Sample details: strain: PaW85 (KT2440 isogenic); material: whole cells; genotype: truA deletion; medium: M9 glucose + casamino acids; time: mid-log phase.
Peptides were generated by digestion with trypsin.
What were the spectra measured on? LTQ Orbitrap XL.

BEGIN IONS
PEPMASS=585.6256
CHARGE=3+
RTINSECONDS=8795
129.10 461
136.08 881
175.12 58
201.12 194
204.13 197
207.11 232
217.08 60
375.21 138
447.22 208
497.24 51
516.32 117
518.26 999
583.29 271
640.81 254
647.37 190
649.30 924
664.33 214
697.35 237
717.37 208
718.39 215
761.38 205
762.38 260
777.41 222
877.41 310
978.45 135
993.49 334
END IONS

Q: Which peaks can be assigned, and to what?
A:
  129.10 y1-H2O
  136.08 imm(Y)
  201.12 int(SI)
  204.13 y2
  217.08 int(ES)
  447.22 y4
  497.24 b9++
  518.26 y5
  649.30 y6
  664.33 b6
  762.38 y7
  777.41 b7
  877.41 y8
  978.45 y9
  993.49 b9

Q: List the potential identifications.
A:
  YGKVESITDLMANEGK (confidence 99%)